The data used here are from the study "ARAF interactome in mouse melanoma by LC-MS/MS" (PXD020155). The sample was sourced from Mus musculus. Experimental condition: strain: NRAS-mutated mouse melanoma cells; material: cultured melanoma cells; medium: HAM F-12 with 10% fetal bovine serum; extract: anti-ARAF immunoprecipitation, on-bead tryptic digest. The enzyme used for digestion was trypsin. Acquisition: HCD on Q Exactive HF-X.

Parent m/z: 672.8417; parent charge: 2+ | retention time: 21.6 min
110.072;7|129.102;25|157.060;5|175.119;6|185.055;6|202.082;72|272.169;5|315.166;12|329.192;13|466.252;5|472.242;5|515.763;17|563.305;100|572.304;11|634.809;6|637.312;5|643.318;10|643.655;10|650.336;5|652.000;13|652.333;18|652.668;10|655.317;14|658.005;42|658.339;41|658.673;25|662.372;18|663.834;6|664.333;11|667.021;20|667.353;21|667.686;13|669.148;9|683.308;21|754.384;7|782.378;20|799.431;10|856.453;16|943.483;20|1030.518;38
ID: SNISSGHVPHGPR
P(correct): 99%
Modifications: none | Molecular formula: C56H89N21O18 | Theoretical neutral mass: 1343.6694 Da | Precursor mass error: -0.4 ppm | Share of listed intensity explained: 61% | Cleavages seen: 11 of 12 | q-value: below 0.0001 | Observed mass: 1343.669 Da | Order taken from the database: S1-N2
Fragment assignments: 110.072 = imm H, 175.119 = y1, 185.055 = b2-NH3, 202.082 = b2, 272.169 = y2, 315.166 = b3, 329.192 = y3, 466.252 = y4, 472.242 = y9 2+, 515.763 = y10 2+, 563.305 = y5, 572.304 = y11 2+, 655.317 = a7, 662.372 = y6, 663.834 = precursor-H2O 2+, 664.333 = precursor-NH3 2+, 683.308 = b7, 754.384 = a8, 782.378 = b8, 799.431 = y7, 856.453 = y8, 943.483 = y9, 1030.518 = y10